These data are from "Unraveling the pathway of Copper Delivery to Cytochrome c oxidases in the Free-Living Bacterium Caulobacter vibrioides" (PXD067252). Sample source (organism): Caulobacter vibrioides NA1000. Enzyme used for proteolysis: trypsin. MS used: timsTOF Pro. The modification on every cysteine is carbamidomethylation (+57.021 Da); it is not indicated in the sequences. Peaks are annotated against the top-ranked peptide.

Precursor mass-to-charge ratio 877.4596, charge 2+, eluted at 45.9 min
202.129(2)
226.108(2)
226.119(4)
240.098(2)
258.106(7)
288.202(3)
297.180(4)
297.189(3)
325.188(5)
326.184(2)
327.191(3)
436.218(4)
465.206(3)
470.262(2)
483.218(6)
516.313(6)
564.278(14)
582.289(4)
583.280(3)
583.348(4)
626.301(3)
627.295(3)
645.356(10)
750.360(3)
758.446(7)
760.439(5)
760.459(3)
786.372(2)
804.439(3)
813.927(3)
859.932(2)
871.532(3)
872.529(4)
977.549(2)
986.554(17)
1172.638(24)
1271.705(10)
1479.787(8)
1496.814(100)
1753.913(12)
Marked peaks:
1496.814 → y12
1172.638 → y9
986.554 → y8
564.278 → b5-18
1753.913 → p
645.356 → y5
1271.705 → y10
1479.787 → y12-17
258.106 → b2
758.446 → y6
516.313 → y4
483.218 → b4
325.188 → internal-PQV
226.119 → internal-QP
582.289 → b5
465.206 → b4-18
750.360 → b6-18
871.532 → y7
288.202 → y2
804.439 → y13-17^2
240.098 → b2-18
Leading candidate: EQPQVWDILEEVIR
Assignment confidence: secure, 99%
Also possible: n/a
PTMs: none; Theoretical neutral mass: 1752.9046 Da; Intensity explained: 82%; Backbone bonds with an ion: 9 of 13; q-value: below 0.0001; Measured neutral mass: 1752.905 Da; Order taken from the database: E1-Q2, P3-Q4, E11-V12, I13-R14